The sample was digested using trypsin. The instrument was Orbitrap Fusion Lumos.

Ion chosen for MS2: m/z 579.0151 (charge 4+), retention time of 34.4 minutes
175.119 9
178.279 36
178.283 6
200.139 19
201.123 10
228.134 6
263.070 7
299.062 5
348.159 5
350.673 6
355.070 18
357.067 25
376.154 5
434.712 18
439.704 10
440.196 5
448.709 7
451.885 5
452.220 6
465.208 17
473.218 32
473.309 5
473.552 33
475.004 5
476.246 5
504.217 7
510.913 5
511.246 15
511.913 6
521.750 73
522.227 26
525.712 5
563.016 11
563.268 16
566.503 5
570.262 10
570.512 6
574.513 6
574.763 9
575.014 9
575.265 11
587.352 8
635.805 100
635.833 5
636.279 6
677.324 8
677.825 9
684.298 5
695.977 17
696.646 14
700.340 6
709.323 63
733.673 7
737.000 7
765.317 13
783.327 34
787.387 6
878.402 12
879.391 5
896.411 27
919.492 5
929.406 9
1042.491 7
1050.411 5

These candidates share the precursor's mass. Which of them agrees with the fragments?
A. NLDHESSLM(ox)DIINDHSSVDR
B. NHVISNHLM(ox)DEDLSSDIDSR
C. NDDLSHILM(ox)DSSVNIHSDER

Candidate A. Series b and y, matched ions: 20 for A, 3 for B and 3 for C.

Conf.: high, 99%
Fragment matches:
175.119: y1
200.139: a2
201.123: int(SL)
228.134: b2
263.070: int(M(ox)D)
348.159: int(SLM(ox))
350.673: y6^2+
376.154: int(LM(ox)D)
439.704: b8-H2O^2+
440.196: b8-NH3^2+
448.709: b8^2+
465.208: y8^2+
473.218: y12^3+
473.552: y12^3+ isotope
476.246: y4
510.913: y13^3+
521.750: y9^2+
522.227: b9^2+
563.016: p-CH4SO^4+
563.268: p-CH4SO^4+ isotope
574.513: p-H2O^4+
574.763: p-NH3^4+
575.014: p-NH3^4+ isotope
575.265: p-NH3^4+ 2nd isotope
635.805: y11^2+
636.279: b11^2+
677.324: y12-CH4SO^2+
677.825: y12-CH4SO^2+ isotope
695.977: y18^3+
700.340: y6
709.323: y12^2+
733.673: y19^3+
765.317: b7-H2O
783.327: b7
878.402: b8-H2O
879.391: b8-NH3
896.411: b8
929.406: y8
1042.491: y9